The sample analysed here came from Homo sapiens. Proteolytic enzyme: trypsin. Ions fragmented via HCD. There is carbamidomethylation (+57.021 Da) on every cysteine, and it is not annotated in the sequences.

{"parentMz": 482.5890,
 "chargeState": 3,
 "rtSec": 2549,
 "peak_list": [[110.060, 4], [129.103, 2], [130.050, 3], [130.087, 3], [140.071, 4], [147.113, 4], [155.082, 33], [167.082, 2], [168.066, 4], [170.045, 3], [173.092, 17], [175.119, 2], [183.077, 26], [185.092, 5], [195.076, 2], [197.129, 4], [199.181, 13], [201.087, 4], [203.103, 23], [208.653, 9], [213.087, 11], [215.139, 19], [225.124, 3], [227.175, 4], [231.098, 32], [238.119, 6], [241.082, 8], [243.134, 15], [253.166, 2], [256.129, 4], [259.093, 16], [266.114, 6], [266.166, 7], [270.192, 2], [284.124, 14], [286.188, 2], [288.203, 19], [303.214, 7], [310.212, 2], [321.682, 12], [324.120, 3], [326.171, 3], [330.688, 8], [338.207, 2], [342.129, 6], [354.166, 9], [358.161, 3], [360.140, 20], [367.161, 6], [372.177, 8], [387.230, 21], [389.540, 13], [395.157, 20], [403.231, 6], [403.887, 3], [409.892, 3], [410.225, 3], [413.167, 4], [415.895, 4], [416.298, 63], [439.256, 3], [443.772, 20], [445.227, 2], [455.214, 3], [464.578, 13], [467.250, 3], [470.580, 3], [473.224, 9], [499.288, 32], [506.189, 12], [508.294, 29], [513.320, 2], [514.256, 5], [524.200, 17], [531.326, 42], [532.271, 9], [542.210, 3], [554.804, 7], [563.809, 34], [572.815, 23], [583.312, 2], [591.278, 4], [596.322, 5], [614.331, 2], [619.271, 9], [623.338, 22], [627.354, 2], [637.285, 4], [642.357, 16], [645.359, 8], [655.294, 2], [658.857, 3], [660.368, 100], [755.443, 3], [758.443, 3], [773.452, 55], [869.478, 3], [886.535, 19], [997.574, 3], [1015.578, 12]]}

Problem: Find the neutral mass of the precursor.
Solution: Evaluating 3 × (m/z − 1.00728) gives 1444.745 Da.

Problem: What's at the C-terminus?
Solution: The residue is lysine (K).

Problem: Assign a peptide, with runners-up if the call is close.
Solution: EATQ[+0.9840]ELIEDLRK
Match probability: 0.99

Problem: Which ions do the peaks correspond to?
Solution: y1 (147.113), y2 (303.214), y3 (416.298), y3(2+) (208.653), y4 (531.326), y4(2+) (266.166), y5 (660.368), y5(2+) (330.688), y6 (773.452), y6(2+) (387.230), y7 (886.535), y7(2+) (443.772), y8 (1015.578), y8(2+) (508.294), y9(2+) (572.815), y10(2+) (623.338), y10(3+) (415.895), y11(2+) (658.857), b2 (201.087), y1-H2O (129.103), y1-NH3 (130.087), y2-NH3 (286.188), y4-H2O (513.320), y5-H2O (642.357), y5-H2O(2+) (321.682), y6-H2O (755.443), y8-H2O (997.574), y8-H2O(2+) (499.288), y9-H2O(2+) (563.809), y10-H2O(2+) (614.331), b2-H2O (183.077), b3-H2O (284.124), b4-H2O (413.167), b5-H2O (542.210), b6-H2O (655.294), a2 (173.092), internal-LI-CO (199.181), internal-TQ[+0.9840]-CO (203.103), internal-TQ[+0.9840]-H2O (213.087), internal-EL-CO (215.139), internal-EL-H2O (225.124), internal-LI (227.175), internal-TQ[+0.9840] (231.098), internal-Q[+0.9840]E-H2O (241.082), internal-EL (243.134), internal-Q[+0.9840]E (259.093), internal-LR (270.192), internal-TQ[+0.9840]E-H2O (342.129), internal-Q[+0.9840]EL-H2O (354.166), internal-IED (358.161), internal-TQ[+0.9840]E (360.140), internal-Q[+0.9840]EL (372.177), internal-TQ[+0.9840]EL (473.224)